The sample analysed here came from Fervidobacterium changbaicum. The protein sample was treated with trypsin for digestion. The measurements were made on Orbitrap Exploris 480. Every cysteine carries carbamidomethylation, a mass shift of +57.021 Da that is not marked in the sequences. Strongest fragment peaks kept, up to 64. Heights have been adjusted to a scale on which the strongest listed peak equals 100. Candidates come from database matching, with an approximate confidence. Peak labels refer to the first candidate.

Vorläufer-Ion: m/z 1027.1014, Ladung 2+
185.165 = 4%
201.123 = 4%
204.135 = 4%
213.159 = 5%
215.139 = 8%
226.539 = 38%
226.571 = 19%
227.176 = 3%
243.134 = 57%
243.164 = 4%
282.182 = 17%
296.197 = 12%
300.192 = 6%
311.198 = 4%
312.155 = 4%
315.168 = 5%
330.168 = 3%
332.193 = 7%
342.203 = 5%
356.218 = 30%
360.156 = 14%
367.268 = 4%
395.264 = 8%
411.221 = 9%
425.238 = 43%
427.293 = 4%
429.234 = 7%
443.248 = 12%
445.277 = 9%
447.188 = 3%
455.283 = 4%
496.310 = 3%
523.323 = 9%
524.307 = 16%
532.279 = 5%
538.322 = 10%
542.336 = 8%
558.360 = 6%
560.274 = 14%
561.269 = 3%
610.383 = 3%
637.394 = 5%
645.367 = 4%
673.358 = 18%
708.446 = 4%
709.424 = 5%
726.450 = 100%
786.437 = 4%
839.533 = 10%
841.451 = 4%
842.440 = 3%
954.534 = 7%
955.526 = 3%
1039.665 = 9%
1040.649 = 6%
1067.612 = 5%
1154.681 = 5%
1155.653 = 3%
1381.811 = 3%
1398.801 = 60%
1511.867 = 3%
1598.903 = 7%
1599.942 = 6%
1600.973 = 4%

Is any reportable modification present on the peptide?
Nope.

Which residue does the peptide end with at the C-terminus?
Lysine, i.e. K.

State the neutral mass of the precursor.
That works out to 2052.188 Da: (m/z − 1.00728) × 2.

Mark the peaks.
* 204.14 = y2
* 332.19 = y3
* 445.28 = y4
* 558.36 = y5
* 726.45 = y7
* 839.53 = y8
* 1154.68 = y11
* 1398.80 = y13
* 1511.87 = y14
* 1598.90 = y15
* 243.13 = b2
* 356.22 = b3
* 455.28 = b4
* 315.17 = y3-NH3
* 709.42 = y7-NH3
* 524.31 = b5-H2O
* 637.39 = b6-H2O
* 215.14 = a2
* 427.29 = a4
* 185.17 = int. IV-CO
* 201.12 = int. SL
* 213.16 = int. IV
* 227.18 = int. LI
* 282.18 = int. IPA
* 300.19 = int. IVS
* 342.20 = int. EIV
* 360.16 = int. PFD
* 395.26 = int. LIPA
* 429.23 = int. EIVS
* 447.19 = int. PFDS
* 523.32 = int. PALLQ
* 560.27 = int. PFDSL
* 673.36 = int. PFDSLI

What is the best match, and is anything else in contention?
LEIVSLPFDSLIPALLQGK
Conf.: 99%

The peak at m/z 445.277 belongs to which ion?
m/z 445.277 is assigned as y4, that is, the last 4 residues (LQGK), charge 1+.

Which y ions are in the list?
y2, y3, y4, y5, y7, y8, y11, y13, y14 and y15.

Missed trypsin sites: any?
Count: 0.

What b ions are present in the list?
b2, b3 and b4.